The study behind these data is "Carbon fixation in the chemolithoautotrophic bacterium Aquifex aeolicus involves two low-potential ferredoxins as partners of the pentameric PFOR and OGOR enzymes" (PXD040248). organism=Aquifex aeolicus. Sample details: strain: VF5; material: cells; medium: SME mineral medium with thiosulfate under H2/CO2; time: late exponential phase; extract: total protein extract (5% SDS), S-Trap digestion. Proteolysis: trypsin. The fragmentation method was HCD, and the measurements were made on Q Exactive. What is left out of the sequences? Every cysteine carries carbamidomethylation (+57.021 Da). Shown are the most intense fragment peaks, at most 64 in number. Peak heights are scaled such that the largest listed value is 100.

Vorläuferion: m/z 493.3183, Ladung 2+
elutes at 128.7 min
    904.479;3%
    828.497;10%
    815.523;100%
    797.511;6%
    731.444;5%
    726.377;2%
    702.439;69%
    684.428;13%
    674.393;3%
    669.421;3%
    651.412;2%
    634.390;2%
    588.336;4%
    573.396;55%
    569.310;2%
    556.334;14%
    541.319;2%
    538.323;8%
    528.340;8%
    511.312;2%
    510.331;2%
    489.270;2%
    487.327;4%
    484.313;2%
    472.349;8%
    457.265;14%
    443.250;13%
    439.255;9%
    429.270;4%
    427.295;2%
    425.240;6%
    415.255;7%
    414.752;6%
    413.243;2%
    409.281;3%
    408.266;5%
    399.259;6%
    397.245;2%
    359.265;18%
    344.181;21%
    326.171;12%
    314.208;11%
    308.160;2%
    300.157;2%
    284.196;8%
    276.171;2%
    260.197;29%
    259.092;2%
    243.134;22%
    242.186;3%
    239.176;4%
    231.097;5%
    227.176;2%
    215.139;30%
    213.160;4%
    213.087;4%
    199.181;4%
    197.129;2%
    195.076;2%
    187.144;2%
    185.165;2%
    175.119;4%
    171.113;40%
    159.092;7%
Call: GILETLVLK, secure
Modifications: none
Calculated mass: 984.6219 Da
Mass error: +0.1 ppm
Share of listed intensity explained: 79%
Taxon: Aquifex aeolicus
Measured neutral mass: 984.622 Da
Peptide ends: one end was not made by the enzyme
Stretches of unproven order: G1-I2, L8-K9
Fragment assignments: 171.11: b2 | 185.17: internal LV-CO | 187.14: internal TL-CO | 197.13: internal TL-H2O | 199.18: internal IL-CO | 213.09: internal ET-H2O | 213.16: internal LV | 215.14: internal TL | 227.18: internal IL | 231.10: internal ET | 242.19: y2-H2O | 243.13: internal LE | 260.20: y2 | 284.20: b3 | 314.21: internal TLV | 326.17: internal LET-H2O | 344.18: internal LET | 359.27: y3 | 399.26: y7-H2O 2+ | 408.27: y7 2+ | 413.24: b4 | 427.30: internal TLVL | 443.25: internal ETLV | 457.27: internal ILET | 472.35: y4 | 484.31: precursor-H2O 2+ | 573.40: y5 | 684.43: y6-H2O | 702.44: y6 | 797.51: y7-H2O | 815.52: y7